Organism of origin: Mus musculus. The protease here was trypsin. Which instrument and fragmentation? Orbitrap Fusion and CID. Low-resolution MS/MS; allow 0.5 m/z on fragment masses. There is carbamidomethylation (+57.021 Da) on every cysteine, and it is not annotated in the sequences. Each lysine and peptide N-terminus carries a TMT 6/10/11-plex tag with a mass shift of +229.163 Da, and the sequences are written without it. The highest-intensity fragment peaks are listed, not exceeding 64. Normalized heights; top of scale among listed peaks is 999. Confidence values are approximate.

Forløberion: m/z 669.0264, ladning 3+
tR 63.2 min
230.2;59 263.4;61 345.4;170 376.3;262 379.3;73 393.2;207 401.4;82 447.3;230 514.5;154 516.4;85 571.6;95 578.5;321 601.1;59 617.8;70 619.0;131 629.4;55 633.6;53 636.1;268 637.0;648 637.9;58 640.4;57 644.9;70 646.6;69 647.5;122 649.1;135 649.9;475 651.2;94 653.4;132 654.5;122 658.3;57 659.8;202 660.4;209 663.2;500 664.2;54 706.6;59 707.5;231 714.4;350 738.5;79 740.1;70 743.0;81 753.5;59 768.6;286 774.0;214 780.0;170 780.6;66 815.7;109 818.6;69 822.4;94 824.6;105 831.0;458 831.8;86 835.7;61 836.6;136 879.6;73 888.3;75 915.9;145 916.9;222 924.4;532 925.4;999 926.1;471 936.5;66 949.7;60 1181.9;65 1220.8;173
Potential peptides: {"DNGIRPSSLEQ(+0.98)MAK": "very strong"}
PTMs: deamidation on Q11 | Error: -7.1 ppm | Cleavages seen: 11 of 13 | Precursor neutral mass: 2004.057 Da
Peak assignments:
663.2: p-H2O 3+
649.9: b10 2+
831.0: y13 2+
714.4: b11 2+
578.5: y3
768.6: b5-NH3
376.3: y1
707.5: y4
447.3: y2
774.0: y12 2+
1220.8: y9
345.4: b1
780.0: b12 2+
836.6: y5
815.7: b13 2+
516.4: b3
818.6: y5-H2O
949.7: y6
629.4: b4